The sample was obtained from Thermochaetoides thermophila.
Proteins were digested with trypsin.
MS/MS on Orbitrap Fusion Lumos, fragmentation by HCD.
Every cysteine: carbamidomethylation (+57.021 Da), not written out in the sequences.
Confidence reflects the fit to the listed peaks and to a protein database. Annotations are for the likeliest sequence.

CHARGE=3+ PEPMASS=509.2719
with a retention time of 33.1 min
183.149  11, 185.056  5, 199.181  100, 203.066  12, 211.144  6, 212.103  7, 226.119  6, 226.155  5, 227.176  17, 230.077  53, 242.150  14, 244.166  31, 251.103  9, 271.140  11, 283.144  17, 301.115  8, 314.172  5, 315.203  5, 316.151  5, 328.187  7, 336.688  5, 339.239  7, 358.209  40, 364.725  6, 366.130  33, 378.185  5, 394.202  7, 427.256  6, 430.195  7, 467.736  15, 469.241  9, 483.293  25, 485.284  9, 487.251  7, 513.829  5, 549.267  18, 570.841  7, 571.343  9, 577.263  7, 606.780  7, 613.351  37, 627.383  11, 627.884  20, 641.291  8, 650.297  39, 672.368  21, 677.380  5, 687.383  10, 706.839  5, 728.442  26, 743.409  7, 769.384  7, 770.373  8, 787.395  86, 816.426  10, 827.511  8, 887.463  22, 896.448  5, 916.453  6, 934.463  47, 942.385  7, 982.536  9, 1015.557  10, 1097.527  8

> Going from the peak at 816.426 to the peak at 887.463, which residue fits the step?
Gap 71.037: alanine (A), residue mass 71.037.

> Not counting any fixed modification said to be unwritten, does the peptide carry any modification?
Yes, as follows: deamidation on N1.

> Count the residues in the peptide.
The peptide is 16 residues long.

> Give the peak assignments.
226.119 internal-GAP, 226.155 y2-H2O, 230.077 b3, 242.150 y5++, 244.166 y2, 301.115 b4, 315.203 y3, 339.239 internal-PLK, 483.293 y5, 613.351 y12++, 677.380 y14++, 687.383 y7, 816.426 y8, 887.463 y9, 896.448 b10, 1015.557 y10

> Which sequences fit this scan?
N(deam)GGAPLKAEGFPAAPK
Match confidence: very strong

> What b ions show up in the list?
b3, b4 and b10.

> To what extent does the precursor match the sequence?
Referenced to the computed m/z of 509.2718, the error is +0.1 ppm.

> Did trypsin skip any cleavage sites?
The enzyme failed to cut after K7, giving a count of 1.

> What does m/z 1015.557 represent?
That's y10 at m/z 1015.557, in other words the last 10 residues (KAEGFPAAPK), charge 1+.